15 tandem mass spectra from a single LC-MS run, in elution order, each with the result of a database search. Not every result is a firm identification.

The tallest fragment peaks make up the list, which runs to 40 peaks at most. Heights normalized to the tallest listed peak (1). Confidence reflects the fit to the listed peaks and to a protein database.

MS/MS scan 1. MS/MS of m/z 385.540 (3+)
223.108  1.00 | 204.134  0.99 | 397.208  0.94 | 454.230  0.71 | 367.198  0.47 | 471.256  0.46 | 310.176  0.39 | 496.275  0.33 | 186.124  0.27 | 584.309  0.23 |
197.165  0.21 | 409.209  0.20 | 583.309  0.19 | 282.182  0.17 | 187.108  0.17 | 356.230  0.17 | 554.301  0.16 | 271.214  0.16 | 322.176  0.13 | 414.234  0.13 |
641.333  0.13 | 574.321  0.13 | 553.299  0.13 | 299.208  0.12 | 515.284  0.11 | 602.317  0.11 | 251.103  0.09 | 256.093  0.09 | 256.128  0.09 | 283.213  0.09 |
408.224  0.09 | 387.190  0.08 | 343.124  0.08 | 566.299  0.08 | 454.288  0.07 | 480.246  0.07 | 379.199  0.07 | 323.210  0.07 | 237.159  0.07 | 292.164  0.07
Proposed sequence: K(+57.02)IGDTSVSYK
Conf.: 35%
Runners-up: (+57.02)-KIGDTSVSYK 30%; KIGDTSVSYK(+57.02) 5%; another sequence or form 30%
Matched peaks for the first candidate:
187.108	SV internal
223.108	SY-CO internal
251.103	SY internal
271.214	a2
282.182	b2-NH3
292.164	y2-H2O
299.208	b2
310.176	y2
356.230	b3
379.199	y3-H2O
387.190	IGDT internal
397.208	y3
454.230	b4-NH3
471.256	b4
496.275	y4
583.309	y5

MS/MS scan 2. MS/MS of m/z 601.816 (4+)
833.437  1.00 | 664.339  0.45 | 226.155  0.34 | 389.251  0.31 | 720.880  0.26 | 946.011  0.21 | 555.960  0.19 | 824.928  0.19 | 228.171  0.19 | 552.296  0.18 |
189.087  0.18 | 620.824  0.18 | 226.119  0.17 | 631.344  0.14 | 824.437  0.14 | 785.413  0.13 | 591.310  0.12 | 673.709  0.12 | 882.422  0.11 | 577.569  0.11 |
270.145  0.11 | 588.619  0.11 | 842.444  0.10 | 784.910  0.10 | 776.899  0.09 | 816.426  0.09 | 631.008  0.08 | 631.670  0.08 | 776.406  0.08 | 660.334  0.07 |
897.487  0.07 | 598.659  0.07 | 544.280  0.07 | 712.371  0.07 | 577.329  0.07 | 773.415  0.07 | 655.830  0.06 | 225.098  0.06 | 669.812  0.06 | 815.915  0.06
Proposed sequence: STVKPKPQLSHSSRLS(+79.97)SDLTR
Conf.: 80%
Runners-up: STVKPKPQLSHSS(+79.97)RLSSDLTR 10%; STVKPKPQLSHS(+79.97)SRLSSDLTR 5%
Matched peaks for the first candidate:
189.087	b2
225.098	SH internal
226.119	PQ internal
226.155	KP internal
228.171	VK internal
270.145	b3-H2O
389.251	y3
552.296	y10-H3PO4 2+
588.619	y15 3+
591.310	y5
620.824	y11-H3PO4 2+
660.334	y6-H3PO4
664.339	y12-H3PO4 2+
669.812	y11 2+
720.880	y13-H3PO4 2+
773.415	y7-H3PO4
784.910	y14-H3PO4 2+
785.413	y14-H3PO4 2+ 13C
833.437	y15-H3PO4 2+
882.422	y15 2+
897.487	y16-H3PO4 2+
946.011	y17-H3PO4 2+

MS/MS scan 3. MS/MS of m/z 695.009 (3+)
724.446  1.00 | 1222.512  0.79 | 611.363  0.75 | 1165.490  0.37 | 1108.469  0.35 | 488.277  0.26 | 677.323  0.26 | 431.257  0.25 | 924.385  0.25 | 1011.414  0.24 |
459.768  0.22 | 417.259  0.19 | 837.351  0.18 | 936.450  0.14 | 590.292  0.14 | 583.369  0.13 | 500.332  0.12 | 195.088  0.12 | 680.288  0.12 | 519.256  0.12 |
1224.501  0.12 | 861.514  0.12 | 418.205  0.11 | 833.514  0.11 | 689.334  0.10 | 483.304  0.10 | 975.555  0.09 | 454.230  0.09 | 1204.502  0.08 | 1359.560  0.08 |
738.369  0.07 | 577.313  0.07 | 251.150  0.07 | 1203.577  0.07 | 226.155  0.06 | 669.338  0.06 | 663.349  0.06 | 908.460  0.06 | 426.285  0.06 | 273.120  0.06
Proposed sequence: (+57.02)-RVLGQLHGGPSSC(+57.02)SATGADR
Conf.: 70%
Runners-up: another sequence or form 30%
Matched peaks:
195.088	HG internal
251.150	LH internal
273.120	y2-NH3
418.205	y4
426.285	b3
431.257	b7 2+
459.768	b8 2+
483.304	b4
488.277	b9 2+
519.256	y5
583.369	a5
590.292	y6
611.363	b5
677.323	y7
680.288	y14 2+
689.334	precursor-NH3 3+
724.446	b6
738.369	b14-H2O 2+
833.514	a7
837.351	y8
861.514	b7
924.385	y9
975.555	b9
1011.414	y10
1108.469	y11
1165.490	y12
1204.502	y13-H2O
1222.512	y13
1359.560	y14

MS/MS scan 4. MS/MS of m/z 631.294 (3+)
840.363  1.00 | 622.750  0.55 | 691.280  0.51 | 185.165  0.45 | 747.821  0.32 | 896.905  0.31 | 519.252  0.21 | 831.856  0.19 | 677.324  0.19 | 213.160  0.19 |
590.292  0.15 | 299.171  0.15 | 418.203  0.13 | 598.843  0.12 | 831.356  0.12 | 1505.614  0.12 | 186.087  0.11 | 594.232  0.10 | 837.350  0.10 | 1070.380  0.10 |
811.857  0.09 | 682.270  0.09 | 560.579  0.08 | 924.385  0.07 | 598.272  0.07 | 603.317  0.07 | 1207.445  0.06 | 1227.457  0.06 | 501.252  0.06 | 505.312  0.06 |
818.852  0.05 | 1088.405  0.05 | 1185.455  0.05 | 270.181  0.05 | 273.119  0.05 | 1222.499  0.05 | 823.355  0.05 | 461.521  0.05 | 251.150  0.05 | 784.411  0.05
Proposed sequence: no peptide assigned

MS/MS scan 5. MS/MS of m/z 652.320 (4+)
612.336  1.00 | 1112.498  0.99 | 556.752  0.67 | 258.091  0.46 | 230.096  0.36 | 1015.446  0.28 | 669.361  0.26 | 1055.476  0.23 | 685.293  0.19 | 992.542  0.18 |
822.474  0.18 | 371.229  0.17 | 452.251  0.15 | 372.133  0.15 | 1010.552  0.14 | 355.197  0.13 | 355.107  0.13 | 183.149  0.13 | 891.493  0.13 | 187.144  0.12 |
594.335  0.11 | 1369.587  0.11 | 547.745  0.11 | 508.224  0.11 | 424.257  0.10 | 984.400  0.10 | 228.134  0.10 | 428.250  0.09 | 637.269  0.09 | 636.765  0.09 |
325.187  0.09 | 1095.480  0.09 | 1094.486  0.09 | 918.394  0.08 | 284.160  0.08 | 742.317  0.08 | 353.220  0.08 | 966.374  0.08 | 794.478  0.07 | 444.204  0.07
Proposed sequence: KLEPSGPISTINPC(+57.02)PPC(+57.02)K(+57.02)EC(+57.02)HK
Conf.: 60%
Runners-up: KLEPSGPISTINPC(+57.02)PPC(+57.02)KE(+57.02)C(+57.02)HK 10%; another sequence or form 30%
Matched peaks for the first candidate:
228.134	IN internal
230.096	PC(+57.02)-CO internal
258.091	PC(+57.02) internal
325.187	INP internal
353.220	b3-H2O
355.197	b7 2+
371.229	b3
372.133	NPC(+57.02) internal
444.204	y3
452.251	PSGPI internal
508.224	y7 2+
547.745	y8-H2O 2+
556.752	y8 2+
612.336	b6
636.765	y9 2+
637.269	y9 2+ 13C
685.293	y10 2+
742.317	y11 2+
794.478	a8
822.474	b8
891.493	b9-H2O
918.394	y6
992.542	b10-H2O
1010.552	b10
1015.446	y7
1094.486	y8-H2O
1095.480	y8-NH3
1112.498	y8
1369.587	y10

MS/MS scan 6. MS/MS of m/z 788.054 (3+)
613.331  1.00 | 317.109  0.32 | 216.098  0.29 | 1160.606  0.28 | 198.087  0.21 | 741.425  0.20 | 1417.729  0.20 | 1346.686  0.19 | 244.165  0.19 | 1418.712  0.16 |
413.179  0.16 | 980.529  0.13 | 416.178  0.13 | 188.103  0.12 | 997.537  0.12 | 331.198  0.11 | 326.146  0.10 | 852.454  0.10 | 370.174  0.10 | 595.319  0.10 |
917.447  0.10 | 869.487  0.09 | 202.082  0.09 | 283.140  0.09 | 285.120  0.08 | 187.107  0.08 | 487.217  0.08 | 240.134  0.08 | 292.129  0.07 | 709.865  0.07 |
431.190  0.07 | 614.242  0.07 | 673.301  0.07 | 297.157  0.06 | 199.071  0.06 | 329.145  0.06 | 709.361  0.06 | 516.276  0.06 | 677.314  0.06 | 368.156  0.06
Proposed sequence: (+57.02)-ASQSVSNDVAWYQQKPGQSPK
Conf.: 75%
Runners-up: another sequence or form 25%
Matched peaks:
187.107	SV internal
188.103	a2
198.087	b2-H2O
202.082	SN internal
216.098	b2
244.165	y2
283.140	PGQ internal
292.129	YQ internal
317.109	SND internal
326.146	b3-H2O
329.145	NDV internal
331.198	y3
370.174	PGQS internal
413.179	b4-H2O
416.178	VSND internal
431.190	b4
516.276	y5
595.319	y6-H2O
613.331	y6
709.361	y12 2+
709.865	y12 2+ 13C
741.425	y7
852.454	y8-NH3
869.487	y8
980.529	y9-NH3
997.537	y9
1160.606	y10
1346.686	y11
1417.729	y12

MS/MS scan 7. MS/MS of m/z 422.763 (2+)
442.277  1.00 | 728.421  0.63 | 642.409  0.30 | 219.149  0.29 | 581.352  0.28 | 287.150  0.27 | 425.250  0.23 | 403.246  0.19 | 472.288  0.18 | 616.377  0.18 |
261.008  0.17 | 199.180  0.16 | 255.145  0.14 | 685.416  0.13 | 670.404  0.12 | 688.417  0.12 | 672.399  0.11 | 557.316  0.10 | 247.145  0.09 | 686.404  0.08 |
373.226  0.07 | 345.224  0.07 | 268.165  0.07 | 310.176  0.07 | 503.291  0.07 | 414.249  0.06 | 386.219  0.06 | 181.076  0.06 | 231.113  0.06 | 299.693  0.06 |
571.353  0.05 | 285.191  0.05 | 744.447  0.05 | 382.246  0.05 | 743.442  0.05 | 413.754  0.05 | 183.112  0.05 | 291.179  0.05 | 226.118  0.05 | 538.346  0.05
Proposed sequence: VFRPGLR
Conf.: 99%
Runners-up: none found
Matched peaks:
219.149	a2
247.145	b2
268.165	PGL internal
291.179	y5-NH3 2+
299.693	y5 2+
345.224	y3
373.226	y6 2+
386.219	b3-NH3
403.246	b3
413.754	precursor-H2O 2+
414.249	precursor-NH3 2+
425.250	y4-NH3
442.277	y4
557.316	b5
581.352	y5-NH3
642.409	a6
670.404	b6
728.421	y6-NH3

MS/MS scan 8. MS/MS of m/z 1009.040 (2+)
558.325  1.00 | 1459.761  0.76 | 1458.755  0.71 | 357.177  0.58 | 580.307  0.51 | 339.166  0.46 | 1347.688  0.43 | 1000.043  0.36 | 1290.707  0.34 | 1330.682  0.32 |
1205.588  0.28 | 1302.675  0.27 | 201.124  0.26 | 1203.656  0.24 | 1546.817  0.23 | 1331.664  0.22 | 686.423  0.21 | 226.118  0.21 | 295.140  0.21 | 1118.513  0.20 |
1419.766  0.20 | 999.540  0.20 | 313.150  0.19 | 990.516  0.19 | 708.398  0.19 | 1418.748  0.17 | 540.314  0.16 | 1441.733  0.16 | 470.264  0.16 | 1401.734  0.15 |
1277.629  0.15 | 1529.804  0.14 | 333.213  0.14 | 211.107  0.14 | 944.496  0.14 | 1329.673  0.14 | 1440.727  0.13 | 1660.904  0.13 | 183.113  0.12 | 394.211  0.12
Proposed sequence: EVQLQESGPELVKPGASVK + a sodium ion in place of a proton (+21.982 Da) (site open)
Conf.: 90%
Runners-up: none found
Matched peaks:
201.124	a2
211.107	b2-H2O
226.118	PGA internal
313.150	PGAS internal
333.213	y3
339.166	b3-H2O
357.177	b3
470.264	b4
540.314	y6-H2O
558.325	y6
580.307	b5-H2O
686.423	y7
944.496	y18 2+
1000.043	precursor-H2O 2+
1203.656	y12
1290.707	y13
1331.664	b12
1401.734	y14-H2O
1419.766	y14
1441.733	b13-H2O
1459.761	b13
1529.804	y15-H2O
1660.904	y16

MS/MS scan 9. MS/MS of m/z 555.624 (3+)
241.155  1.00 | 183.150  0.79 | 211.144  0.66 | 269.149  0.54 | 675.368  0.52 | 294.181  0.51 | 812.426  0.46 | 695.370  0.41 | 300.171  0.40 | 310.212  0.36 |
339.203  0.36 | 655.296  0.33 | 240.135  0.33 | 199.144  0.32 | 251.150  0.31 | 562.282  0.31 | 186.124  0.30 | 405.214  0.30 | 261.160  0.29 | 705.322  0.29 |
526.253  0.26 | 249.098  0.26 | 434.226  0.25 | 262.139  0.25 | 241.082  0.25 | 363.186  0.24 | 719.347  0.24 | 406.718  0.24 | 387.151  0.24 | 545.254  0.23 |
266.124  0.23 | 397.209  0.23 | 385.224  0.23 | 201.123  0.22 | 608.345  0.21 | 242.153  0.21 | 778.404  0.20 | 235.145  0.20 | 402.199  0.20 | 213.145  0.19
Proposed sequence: (+26.02)-LEQEEVVHLQATDK
Conf.: 85%
Runners-up: another sequence or form 15%
Matched peaks:
241.155	a2
262.139	y2
269.149	b2
363.186	y3
387.151	EQE internal
397.209	b3
406.718	y7 2+
434.226	y4
526.253	b4
545.254	y5-NH3
562.282	y5
655.296	b5
675.368	y6
812.426	y7

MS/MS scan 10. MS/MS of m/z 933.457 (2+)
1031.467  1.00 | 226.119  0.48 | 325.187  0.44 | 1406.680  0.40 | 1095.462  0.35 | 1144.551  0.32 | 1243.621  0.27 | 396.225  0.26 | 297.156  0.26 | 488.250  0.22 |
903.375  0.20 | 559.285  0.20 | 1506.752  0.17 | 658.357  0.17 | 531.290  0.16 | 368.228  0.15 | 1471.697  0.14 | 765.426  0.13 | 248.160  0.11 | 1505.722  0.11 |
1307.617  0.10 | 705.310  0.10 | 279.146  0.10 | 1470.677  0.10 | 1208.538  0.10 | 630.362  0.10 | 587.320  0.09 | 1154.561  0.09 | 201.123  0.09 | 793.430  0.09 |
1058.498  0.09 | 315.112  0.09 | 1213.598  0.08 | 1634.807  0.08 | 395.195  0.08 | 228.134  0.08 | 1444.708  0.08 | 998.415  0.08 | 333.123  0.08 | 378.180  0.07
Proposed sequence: APQVYVLPPPEEEM(+15.99)TK + a sodium ion in place of a proton (+21.982 Da) (site open)
Conf.: 90%
Runners-up: none found
Matched peaks:
248.160	y2
279.146	b3-H2O
297.156	b3
325.187	PQV internal
368.228	a4
395.195	y3
396.225	b4
488.250	PQVY internal
531.290	a5
559.285	b5
587.320	PQVYV internal
630.362	a6
658.357	b6
998.415	y8
1031.467	y9-CH4SO
1095.462	y9
1144.551	y10-CH4SO
1208.538	y10
1243.621	y11-CH4SO
1307.617	y11
1406.680	y12-CH4SO
1470.677	y12
1471.697	b13

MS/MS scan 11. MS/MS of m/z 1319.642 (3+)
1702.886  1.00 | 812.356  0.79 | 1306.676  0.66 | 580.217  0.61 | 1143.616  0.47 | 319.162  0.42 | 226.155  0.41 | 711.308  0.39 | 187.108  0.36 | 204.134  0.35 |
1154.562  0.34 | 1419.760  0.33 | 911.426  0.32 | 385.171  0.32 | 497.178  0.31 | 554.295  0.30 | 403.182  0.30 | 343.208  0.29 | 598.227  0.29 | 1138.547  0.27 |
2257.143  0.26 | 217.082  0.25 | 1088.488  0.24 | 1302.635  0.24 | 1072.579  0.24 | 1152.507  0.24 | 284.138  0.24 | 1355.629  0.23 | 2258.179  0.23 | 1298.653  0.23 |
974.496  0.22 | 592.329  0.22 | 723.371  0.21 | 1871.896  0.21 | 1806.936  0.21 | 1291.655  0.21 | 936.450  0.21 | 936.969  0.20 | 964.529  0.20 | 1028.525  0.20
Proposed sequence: ASSSVSYM(+15.99)HWYQQ(+0.98)KPGSSPKPWIYATSNLASGVPAR via the M+1 peak
Conf.: 15%
Runners-up: ASSSVSYM(+15.99)HWYQQKPGSSPKPWIYATSNLASGVPAR via the M+2 peak 15%; ASSSVSYM(+15.99)HWYQ(+0.98)QKPGSSPKPWIYATSNLASGVPAR via the M+1 peak 15%; ASSSVSYMHWYQQKP(+15.99)GSSPKPWIYATSNLASGVPAR via the M+2 peak 5%; another sequence or form 50%
Matched peaks for the first candidate:
343.208	y3
554.295	PGSSPK internal
964.529	y18 2+
1072.579	y11
1088.488	b10-CH4SO
1143.616	y12
1306.676	y13
1419.760	y14
1702.886	y16

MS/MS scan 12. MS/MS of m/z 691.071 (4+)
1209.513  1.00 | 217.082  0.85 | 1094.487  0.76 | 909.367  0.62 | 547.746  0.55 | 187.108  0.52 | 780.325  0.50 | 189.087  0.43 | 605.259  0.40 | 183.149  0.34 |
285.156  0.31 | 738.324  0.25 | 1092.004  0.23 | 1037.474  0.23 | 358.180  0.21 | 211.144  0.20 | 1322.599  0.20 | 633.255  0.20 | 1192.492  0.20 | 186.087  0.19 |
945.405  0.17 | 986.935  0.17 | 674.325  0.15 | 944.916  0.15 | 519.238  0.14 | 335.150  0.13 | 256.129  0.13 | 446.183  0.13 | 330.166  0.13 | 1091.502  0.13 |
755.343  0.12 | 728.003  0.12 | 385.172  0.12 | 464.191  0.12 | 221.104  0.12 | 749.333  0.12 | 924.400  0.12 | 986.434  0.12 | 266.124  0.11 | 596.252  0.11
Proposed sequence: unidentified

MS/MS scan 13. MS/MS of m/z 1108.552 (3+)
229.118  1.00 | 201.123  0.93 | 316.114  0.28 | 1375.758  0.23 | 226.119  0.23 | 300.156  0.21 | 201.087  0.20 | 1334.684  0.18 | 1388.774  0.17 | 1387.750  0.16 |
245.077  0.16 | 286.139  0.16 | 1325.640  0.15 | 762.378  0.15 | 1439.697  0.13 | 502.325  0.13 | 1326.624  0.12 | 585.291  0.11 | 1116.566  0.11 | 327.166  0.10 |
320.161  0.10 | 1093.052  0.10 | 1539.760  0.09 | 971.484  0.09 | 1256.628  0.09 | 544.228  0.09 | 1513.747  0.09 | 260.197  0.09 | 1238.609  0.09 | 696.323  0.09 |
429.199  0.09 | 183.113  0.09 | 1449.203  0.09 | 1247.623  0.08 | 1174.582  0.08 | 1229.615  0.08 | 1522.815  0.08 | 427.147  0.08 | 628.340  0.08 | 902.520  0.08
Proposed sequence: VEAEDLGVYFC(+57.02)SQSTHVPPTFGGGTK(+57.02)LEIK
Conf.: 20%
Runners-up: VEAEDLGVYFC(+57.02)SQSTH(+57.02)VPPTFGGGTKLEIK 15%; another sequence or form 65%
Matched peaks for the first candidate:
201.087	EA internal
201.123	a2
229.118	b2
245.077	ED internal
260.197	y2
286.139	DLG internal
300.156	b3
316.114	AED internal
320.161	GVY internal
429.199	b4
502.325	y4
544.228	b5
696.323	b7-H2O
902.520	y8
1174.582	y21 2+
1247.623	y22-NH3 2+
1325.640	y24-NH3 2+
1439.697	y26-NH3 2+
1539.760	y28-NH3 2+

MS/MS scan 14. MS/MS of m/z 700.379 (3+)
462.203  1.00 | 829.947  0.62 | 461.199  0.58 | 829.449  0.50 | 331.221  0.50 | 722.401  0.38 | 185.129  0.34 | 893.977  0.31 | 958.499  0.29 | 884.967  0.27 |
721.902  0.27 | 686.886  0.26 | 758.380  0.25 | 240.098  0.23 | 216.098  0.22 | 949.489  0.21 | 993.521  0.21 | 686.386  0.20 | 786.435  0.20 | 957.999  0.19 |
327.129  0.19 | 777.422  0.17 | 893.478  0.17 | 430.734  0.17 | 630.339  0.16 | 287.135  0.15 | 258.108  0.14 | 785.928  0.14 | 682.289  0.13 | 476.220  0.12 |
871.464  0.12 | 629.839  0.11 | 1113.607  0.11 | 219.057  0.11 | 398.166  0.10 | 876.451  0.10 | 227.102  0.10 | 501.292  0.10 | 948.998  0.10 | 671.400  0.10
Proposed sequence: LAQ(+0.98)QSQALQELISELDRR
Conf.: 50%
Runners-up: LAQQ(+0.98)SQALQELISELDRR 30%; LAQQSQ(+0.98)ALQELISELDRR 10%
Matched peaks for the first candidate:
185.129	b2
216.098	QS internal
258.108	Q(+0.98)Q internal
287.135	SQA internal
331.221	y2
501.292	y8 2+
629.839	y10 2+
630.339	y10 2+ 13C
686.386	y11 2+
686.886	y11 2+ 13C
721.902	y12 2+
722.401	y12 2+ 13C
758.380	y6-NH3
777.422	y13-NH3 2+
785.928	y13 2+
786.435	y13 2+ 13C
829.449	y14 2+
829.947	y14 2+ 13C
871.464	y7-NH3
884.967	y15-NH3 2+
893.478	y15 2+
893.977	y15 2+ 13C
948.998	y16-H2O 2+
949.489	y16-NH3 2+
957.999	y16 2+
958.499	y16 2+ 13C
993.521	y17 2+

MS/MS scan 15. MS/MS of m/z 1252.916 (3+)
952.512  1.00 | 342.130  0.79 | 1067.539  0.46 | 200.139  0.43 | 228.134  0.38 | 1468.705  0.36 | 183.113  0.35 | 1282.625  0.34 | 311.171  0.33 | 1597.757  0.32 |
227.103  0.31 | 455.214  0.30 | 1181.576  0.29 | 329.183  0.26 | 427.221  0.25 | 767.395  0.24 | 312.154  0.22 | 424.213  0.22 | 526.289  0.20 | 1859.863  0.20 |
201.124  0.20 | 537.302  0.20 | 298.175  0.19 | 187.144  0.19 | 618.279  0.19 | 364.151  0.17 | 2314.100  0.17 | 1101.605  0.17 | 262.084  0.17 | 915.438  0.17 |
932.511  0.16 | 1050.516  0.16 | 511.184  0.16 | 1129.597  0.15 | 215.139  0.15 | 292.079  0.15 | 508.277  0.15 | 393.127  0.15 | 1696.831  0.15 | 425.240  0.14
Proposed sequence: QVTLTC(+57.02)MVTDFM(+15.99)PEDIYVEWTNN(+0.98)GKTELNYK
Conf.: 65%
Runners-up: QVTLTC(+57.02)M(+15.99)VTDFMPEDIYVEWTNN(+0.98)GKTELNYK 25%
Matched peaks for the first candidate:
183.113	VT-H2O internal
187.144	TL-CO internal
200.139	a2
201.124	VT internal
215.139	TL internal
227.103	PE internal
228.134	b2
262.084	TC(+57.02) internal
292.079	C(+57.02)M internal
311.171	b3-H2O
312.154	b3-NH3
329.183	b3
342.130	PED internal
364.151	TDF internal
393.127	TC(+57.02)M internal
424.213	y3
425.240	b4-NH3
455.214	PEDI internal
511.184	TDFM(+15.99) internal
526.289	b5-NH3
537.302	y4
618.279	PEDIY internal
767.395	y6
915.438	b8-H2O
952.512	y8
1050.516	y9-NH3
1067.539	y9
1181.576	y10
1282.625	y11
1468.705	y12
1597.757	y13
1696.831	y14
1859.863	y15
2314.100	y19

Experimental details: Digestion protease: trypsin. Instrument used: Q Exactive. Fragmentation used: HCD.